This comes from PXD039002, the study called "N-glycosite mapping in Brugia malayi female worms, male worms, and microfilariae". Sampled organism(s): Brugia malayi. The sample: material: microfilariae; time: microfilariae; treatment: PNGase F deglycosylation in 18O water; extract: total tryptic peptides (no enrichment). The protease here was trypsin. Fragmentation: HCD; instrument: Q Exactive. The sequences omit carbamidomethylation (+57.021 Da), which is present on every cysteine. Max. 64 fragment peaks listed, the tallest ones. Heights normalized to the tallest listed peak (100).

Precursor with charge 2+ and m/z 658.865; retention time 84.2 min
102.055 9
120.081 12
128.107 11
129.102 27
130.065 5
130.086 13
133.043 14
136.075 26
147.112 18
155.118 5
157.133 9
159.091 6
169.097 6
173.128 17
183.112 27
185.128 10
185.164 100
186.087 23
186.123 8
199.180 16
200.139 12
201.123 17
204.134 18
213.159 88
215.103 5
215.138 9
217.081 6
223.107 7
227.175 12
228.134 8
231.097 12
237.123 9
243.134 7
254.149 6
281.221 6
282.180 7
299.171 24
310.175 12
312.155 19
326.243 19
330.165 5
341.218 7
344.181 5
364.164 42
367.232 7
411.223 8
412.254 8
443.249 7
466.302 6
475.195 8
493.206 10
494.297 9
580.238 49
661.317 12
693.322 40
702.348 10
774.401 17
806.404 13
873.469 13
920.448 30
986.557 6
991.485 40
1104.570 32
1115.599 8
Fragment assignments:
m/z 185.16: a2
m/z 213.16: b2
m/z 580.24: y5
m/z 364.16: y3
m/z 693.32: y6
m/z 991.49: y9
m/z 1104.57: y10
m/z 920.45: y8
m/z 129.10: y1-H2O
m/z 299.17: int LAN
m/z 186.09: int AN
m/z 326.24: b3
m/z 204.13: y2
m/z 147.11: y1
m/z 199.18: int LL-CO
m/z 133.04: imm. C(cam)
m/z 806.40: y7
m/z 130.09: y1-NH3
m/z 227.18: int LL
m/z 200.14: int NL-CO
m/z 493.21: y4
m/z 185.13: int LA
m/z 157.13: int LA-CO
m/z 102.06: imm. E
m/z 494.30: b5-NH3
m/z 412.25: int LLAN
m/z 475.20: y4-H2O
m/z 228.13: int NL
m/z 186.12: y2-H2O
m/z 341.22: int NLL
m/z 217.08: int SE
Rank 1: VLLANLLSECGK (prob. 99%)
Modified residues: only the fixed ones | Theoretical neutral mass: 1315.7170 Da | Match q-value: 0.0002 | Protein: BMA-HSP-110 (bma-hsp-110, A0A0K0IYH1) | Position in protein: 321-332 | Species: Brugia malayi
Likely co-fragmented peptide: VTELVLSYTYK/2 at m/z 658.36, with b2 201.12, y2 310.18, b3 330.17, y3 411.22, b4 443.25, y5 661.32, y6 774.40, y7 873.47, y8 986.56, y9 1115.60